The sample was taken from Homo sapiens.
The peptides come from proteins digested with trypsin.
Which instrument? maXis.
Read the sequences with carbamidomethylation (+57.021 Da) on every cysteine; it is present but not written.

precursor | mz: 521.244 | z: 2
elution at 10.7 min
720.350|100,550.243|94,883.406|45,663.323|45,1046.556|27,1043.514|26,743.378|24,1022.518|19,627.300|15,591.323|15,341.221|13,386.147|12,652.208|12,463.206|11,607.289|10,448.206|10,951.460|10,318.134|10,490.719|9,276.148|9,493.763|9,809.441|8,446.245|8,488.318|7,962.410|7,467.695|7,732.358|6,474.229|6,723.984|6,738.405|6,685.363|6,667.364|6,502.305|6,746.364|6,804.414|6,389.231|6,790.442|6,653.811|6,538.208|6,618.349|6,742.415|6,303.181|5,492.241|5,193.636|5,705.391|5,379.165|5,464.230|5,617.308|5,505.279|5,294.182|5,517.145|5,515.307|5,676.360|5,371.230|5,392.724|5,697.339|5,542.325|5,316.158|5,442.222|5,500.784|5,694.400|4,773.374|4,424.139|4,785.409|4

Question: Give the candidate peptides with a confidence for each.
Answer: GTYGLSCQR
Assignment confidence: 99%

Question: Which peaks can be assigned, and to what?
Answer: 303.181 -> y(2) | 463.206 -> y(3) | 550.243 -> y(4) | 663.323 -> y(5) | 720.350 -> y(6) | 883.406 -> y(7) | 379.165 -> b(4) | 492.241 -> b(5) | 474.229 -> b(5)-H2O